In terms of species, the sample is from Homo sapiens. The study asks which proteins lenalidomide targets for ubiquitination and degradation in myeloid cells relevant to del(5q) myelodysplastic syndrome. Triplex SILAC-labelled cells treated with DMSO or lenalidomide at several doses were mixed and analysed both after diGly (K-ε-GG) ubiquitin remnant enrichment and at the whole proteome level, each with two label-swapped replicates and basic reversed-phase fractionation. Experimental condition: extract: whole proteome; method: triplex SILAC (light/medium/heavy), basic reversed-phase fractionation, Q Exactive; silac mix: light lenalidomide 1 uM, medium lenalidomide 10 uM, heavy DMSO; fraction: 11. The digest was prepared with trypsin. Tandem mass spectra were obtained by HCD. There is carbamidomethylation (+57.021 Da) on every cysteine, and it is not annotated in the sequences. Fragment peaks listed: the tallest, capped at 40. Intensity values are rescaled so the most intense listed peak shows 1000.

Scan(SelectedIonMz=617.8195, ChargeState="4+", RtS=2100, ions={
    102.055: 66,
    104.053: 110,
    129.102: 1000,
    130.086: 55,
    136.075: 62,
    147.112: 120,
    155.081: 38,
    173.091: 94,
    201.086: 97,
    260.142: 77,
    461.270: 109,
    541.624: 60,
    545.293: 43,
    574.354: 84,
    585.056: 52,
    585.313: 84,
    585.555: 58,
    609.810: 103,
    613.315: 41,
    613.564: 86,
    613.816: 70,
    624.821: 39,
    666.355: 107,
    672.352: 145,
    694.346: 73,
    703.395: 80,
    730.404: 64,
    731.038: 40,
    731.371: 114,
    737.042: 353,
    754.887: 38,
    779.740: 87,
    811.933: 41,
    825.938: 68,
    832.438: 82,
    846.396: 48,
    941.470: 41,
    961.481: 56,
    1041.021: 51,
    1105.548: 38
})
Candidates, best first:
1. MKKAEEEYKLEKEEEISNLK (very strong, 99%)
Modified residues: none
Mass error: -1.1 ppm
Bond coverage: 14 of 19
Source protein: Rho-associated protein kinase 1 (ROCK1, Q13464)
Order taken from the database: A4-E7, S17-L19
Explained peaks:
- immonium E, 102.055
- immonium M, 104.053
- y1-H2O+, 129.102
- b3+++, 130.086
- immonium Y, 136.075
- y1+, 147.112
- internal AE-CO, 173.091
- internal AE, 201.086
- b2+, 260.142
- y4+, 461.270
- y13+++, 541.624
- y9++, 545.293
- y5+, 574.354
- y19++++, 585.056
- y10++, 609.810
- precursor-H2O++++, 613.315
- precursor-NH3++++, 613.564
- precursor-NH3++++ isotope, 613.816
- y11++, 666.355
- y17+++, 694.346
- y6+, 703.395
- y12++, 730.404
- y19+++, 779.740
- y13++, 811.933
- y7+, 832.438
- b7+, 846.396
- y8+, 961.481
- y17++, 1041.021